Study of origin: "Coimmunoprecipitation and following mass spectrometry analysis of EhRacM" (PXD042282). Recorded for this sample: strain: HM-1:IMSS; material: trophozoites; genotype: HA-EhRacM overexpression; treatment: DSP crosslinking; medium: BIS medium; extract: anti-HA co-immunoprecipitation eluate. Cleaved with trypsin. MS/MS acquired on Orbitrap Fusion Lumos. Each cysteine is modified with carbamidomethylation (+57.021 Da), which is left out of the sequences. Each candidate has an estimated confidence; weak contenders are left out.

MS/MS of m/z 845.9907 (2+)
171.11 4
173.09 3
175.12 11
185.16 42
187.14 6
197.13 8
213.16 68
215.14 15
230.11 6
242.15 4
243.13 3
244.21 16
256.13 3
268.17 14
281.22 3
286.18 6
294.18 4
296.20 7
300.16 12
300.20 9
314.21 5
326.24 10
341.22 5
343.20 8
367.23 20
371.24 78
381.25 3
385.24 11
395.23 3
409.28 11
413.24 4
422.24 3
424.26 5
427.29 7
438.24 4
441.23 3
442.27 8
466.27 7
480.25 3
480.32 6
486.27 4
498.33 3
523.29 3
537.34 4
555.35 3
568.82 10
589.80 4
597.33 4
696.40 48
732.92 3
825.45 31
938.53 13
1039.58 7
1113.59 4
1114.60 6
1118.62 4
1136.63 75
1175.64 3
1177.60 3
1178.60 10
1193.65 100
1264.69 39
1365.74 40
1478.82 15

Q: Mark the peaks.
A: 173.09 is internal TA; 175.12 is y1; 185.16 is a2; 187.14 is internal IT-CO; 197.13 is internal PV; 213.16 is b2; 215.14 is internal IT; 230.11 is internal TAG; 243.13 is internal IE; 256.13 is internal GPT; 268.17 is internal ITA-H2O; 286.18 is internal ITA; 296.20 is internal VIT-H2O; 314.21 is internal VIT; 326.24 is b3; 343.20 is internal ITAG; 371.24 is y3; 385.24 is internal VITA; 409.28 is b4-H2O; 427.29 is b4; 441.23 is internal PTIE; 480.32 is b5-H2O; 486.27 is y4; 498.33 is b5; 537.34 is b6-H2O; 555.35 is b6; 568.82 is y10++; 597.33 is y11++; 696.40 is y6; 825.45 is y7; 938.53 is y8; 1039.58 is y9; 1118.62 is y10-H2O; 1136.63 is y10; 1175.64 is y11-H2O; 1193.65 is y11; 1264.69 is y12; 1365.74 is y13; 1478.82 is y14

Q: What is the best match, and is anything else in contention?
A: IVITAGPTIEPIDPVR
Certainty: 99%

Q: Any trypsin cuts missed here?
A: Zero.

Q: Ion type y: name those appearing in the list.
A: y1, y3, y4, y6, y7, y8, y9, y10, y11, y12, y13 and y14.